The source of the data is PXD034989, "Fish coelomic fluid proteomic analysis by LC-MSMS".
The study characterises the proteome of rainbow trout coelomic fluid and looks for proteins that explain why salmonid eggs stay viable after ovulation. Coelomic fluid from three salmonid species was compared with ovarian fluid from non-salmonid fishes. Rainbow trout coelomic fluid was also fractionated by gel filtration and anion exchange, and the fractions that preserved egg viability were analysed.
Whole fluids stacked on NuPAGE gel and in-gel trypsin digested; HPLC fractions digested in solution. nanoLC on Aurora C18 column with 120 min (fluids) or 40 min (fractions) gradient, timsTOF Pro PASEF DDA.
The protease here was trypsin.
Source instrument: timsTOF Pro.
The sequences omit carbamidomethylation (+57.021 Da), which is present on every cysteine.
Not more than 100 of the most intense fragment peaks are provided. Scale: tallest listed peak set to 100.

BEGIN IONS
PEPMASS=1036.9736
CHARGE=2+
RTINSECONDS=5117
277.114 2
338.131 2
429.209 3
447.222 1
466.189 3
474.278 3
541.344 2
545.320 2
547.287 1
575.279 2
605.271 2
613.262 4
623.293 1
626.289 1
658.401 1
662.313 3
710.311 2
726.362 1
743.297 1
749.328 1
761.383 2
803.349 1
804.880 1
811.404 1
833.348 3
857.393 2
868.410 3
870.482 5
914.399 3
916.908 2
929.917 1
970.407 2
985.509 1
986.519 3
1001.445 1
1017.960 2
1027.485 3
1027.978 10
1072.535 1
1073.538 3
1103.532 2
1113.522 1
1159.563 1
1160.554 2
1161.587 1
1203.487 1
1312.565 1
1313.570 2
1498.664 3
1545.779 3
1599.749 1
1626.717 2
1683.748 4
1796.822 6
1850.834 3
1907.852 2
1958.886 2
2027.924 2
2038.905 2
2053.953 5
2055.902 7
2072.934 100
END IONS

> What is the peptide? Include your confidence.
  LTCTFSGFSSDPDLAWIR | high, 90%

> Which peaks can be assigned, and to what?
1027.98 is precursor-H2O^2 | 870.48 is y7 | 474.28 is y3 | 914.40 is b8 | 605.27 is b5-H2O | 710.31 is b6 | 545.32 is y4 | 1159.56 is y10 | 623.29 is b5 | 929.92 is y16^2 | 1001.45 is b9 | 1203.49 is b11 | 658.40 is y5 | 1072.54 is y9 | 985.51 is y8 | 749.33 is b7-H2O

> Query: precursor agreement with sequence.
The computed m/z is 1036.9909; the error is therefore -16.7 ppm.